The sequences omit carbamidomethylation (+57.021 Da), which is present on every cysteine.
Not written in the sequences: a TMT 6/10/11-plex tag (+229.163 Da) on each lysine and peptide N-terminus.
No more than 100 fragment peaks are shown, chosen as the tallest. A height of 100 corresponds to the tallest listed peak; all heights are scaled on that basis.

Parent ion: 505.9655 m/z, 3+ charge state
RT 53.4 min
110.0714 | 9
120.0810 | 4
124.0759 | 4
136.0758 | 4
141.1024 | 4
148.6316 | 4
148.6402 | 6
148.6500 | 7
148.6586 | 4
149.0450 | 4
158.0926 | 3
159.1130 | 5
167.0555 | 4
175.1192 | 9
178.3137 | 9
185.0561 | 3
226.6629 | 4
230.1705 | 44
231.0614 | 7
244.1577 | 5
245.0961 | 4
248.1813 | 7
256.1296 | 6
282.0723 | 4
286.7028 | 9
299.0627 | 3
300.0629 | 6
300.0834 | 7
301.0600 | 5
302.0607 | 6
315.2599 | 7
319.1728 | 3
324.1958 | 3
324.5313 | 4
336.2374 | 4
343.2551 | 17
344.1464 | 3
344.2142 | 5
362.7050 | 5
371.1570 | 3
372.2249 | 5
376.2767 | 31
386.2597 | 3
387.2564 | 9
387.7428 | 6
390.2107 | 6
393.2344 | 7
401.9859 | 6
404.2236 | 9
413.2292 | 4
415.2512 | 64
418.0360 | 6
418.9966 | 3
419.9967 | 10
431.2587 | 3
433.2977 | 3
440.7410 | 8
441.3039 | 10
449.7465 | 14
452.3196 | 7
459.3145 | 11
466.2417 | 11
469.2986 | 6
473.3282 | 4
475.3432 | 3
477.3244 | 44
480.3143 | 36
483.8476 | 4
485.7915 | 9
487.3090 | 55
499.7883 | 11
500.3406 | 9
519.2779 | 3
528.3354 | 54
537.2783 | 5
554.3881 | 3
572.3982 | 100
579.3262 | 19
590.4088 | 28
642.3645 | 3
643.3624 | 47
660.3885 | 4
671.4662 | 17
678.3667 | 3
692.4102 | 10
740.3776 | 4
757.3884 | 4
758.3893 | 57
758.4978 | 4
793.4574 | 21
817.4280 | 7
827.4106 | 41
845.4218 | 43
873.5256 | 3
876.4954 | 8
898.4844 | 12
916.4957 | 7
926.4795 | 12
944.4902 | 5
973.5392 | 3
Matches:
- GGAIDDSVIT[Dehydrated]K (65%)
Marked peaks:
y1+ 376.2767
y2+ 459.3145
y3+ 572.3982
y3++ 286.7028
y4+ 671.4662
y4++ 336.2374
y5+ 758.4978
y6+ 873.5256
b2+ 344.2142
b3+ 415.2512
b4+ 528.3354
b5+ 643.3624
b6+ 758.3893
b7+ 845.4218
b8+ 944.4902
y2-H2O+ 441.3039
y3-H2O+ 554.3881
b6-H2O+ 740.3776
b7-H2O+ 827.4106
b8-H2O+ 926.4795
a3+ 387.2564
a4+ 500.3406
a7+ 817.4280
a8+ 916.4957
internal DD 231.0614
internal IDD 344.1464
intact tag 230.1705

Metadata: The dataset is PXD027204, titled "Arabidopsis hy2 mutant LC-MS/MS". The origin of the sample is Arabidopsis thaliana. Experimental condition: strain: Col-4; material: seedlings; genotype: wild type; medium: half-strength Murashige and Skoog, 1% sucrose, agar; fraction: 5. The proteins underwent trypsin digestion. Mass spectrometer: Orbitrap Fusion Lumos. Fragmentation method: HCD.